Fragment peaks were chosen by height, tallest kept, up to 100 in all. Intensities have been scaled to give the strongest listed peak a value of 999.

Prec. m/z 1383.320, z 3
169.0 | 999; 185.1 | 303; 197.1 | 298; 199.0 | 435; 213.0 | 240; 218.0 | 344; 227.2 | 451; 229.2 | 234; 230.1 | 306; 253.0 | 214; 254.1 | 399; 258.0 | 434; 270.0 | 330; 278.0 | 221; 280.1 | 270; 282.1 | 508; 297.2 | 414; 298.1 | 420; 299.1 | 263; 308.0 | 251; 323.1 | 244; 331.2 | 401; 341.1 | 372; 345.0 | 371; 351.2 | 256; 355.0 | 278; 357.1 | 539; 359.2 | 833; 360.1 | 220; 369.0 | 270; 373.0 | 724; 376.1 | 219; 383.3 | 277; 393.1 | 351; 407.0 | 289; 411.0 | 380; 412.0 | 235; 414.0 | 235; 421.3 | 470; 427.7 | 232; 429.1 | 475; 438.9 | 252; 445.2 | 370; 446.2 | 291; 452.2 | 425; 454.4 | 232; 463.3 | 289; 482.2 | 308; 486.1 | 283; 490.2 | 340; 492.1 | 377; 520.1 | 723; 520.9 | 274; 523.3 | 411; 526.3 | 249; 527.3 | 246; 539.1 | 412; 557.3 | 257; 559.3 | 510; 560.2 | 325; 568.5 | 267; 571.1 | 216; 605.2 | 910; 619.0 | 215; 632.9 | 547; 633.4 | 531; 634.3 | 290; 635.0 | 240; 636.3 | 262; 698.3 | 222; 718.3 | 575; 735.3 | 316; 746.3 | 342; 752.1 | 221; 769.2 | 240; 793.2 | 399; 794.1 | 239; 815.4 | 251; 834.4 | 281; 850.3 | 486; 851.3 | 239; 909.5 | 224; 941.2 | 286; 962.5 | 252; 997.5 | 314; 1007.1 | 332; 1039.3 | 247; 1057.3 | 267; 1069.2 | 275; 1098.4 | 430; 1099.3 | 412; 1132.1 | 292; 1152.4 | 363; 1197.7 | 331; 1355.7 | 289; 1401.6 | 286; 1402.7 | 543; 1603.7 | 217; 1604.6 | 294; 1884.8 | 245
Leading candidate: LPDC[Carbamidomethyl]FLC[Carbamidomethyl]YTPSPEAGPVC[Carbamidomethyl]PTPALSN[Deamidated]GFVTFGSFNNLAK isolated at M+1
Reliability: high
Close rivals: LPDC[Carbamidomethyl]FLC[Carbamidomethyl]YTPSPEAGPVC[Carbamidomethyl]PTPALSNGFVTFGSFNNLAK isolated at M+2 - very low
Modified residues: carbamidomethylation on C4, carbamidomethylation on C7, carbamidomethylation on C18 and deamidation on N25 | Calculated mass: 4145.9213 Da | Matched intensity: 20% | Bonds covered: 15 of 37
Assignments for the first candidate:
218.0: y2+
331.2: y3+
445.2: y4+
559.3: y5+
280.1: y5++
793.2: y7+
850.3: y8+
997.5: y9+
1098.4: y10+
1197.7: y11+
1401.6: y13+
1603.7: y15+
1884.8: y18+
486.1: b4+
746.3: b6+
1069.2: b8+
1132.1: b20++
308.0: b3-H2O+
298.1: a3+
794.1: y7+ M+1
851.3: y8+ M+1

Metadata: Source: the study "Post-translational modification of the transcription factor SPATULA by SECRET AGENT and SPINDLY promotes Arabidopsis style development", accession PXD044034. The biological material was derived from Arabidopsis thaliana. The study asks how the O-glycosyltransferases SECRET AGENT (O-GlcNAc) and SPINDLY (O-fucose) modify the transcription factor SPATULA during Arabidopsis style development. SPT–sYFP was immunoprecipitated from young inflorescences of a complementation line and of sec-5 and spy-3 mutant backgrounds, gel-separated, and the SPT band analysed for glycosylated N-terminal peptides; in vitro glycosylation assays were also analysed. Conditions of this sample: material: inflorescence. The digestion used trypsin. The fragmentation method was HCD, and the measurements were made on Orbitrap Fusion. Expect fragment mass errors of up to 0.5 m/z.